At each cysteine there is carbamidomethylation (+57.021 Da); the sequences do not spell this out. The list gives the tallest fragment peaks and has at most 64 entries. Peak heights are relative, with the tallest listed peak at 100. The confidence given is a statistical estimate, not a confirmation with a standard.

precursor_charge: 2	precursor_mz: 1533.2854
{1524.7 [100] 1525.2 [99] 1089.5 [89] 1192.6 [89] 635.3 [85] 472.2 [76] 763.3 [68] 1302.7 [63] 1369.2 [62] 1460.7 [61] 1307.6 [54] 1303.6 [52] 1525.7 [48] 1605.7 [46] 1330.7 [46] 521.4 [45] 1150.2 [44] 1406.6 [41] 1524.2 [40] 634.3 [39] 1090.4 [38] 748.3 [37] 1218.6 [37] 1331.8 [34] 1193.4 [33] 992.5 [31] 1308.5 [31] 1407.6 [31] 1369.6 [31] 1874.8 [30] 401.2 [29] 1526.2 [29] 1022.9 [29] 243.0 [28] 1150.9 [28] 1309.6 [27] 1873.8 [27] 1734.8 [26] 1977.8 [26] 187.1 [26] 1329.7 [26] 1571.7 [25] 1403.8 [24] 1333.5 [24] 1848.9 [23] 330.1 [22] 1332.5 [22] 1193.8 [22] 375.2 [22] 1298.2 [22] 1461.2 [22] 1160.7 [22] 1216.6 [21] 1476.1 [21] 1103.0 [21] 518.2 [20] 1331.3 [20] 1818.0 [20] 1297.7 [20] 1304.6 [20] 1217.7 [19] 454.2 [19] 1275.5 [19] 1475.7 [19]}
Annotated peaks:
  521.4 y4
  634.3 y5
  763.3 y6
  992.5 y8
  1192.6 y10
  1307.6 y11
  1406.6 y12
  1605.7 y14
  1734.8 y15
  1103.0 y19 2+
  1298.2 y22 2+
  1333.5 y23 2+
  1369.2 y24 2+
  1476.1 y26 2+
  330.1 b3
  401.2 b4
  472.2 b5
  635.3 b6
  748.3 b7
  1089.5 b10
  1218.6 b11
  1460.7 b13
  1873.8 b17
  1403.8 b25 2+
  243.0 y2-NH3
  454.2 b5-H2O
  187.1 a2
  1216.6 b22 2+ or y21 2+
  1524.7 parent-H2O 2+
  1525.2 parent-NH3 2+
  1090.4 b10 isotope
  1193.4 y10 isotope
  1308.5 y11 isotope
  1407.6 y12 isotope
  1874.8 b17 isotope
ID: DVDAAYLNKVELEAKVDSLNDEINFLK
ID confidence: 99%
PTMs: none; Molecular formula: C136H217N33O47; Calculated mass: 3064.5605 Da; Explained intensity: 65%; Backbone bonds with an ion: 19 of 26; Source protein: Keratin, type II cytoskeletal 4 (KRT4, P19013); Precursor neutral mass: 3064.556 Da

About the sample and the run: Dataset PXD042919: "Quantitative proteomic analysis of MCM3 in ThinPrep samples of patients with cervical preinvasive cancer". The material is from Homo sapiens. Pilot clinical proteomics study testing whether proteins measured in residual ThinPrep cervical cytology samples (notably MCM3 and EVPL) can discriminate women with no lesion (NILM), ASC-US and low-grade lesion or worse (≥LSIL). These runs are the label-free DDA shotgun analyses of individual patient ThinPrep samples, measured in monthly batches on two Orbitrap instruments; targeted PRM was used for quantification. Sample details: material: cervical cytology cells (ThinPrep liquid-based sample); method: Orbitrap Fusion, DDA. For digestion, trypsin was used. The fragment scans are low resolution (about ±0.5 m/z).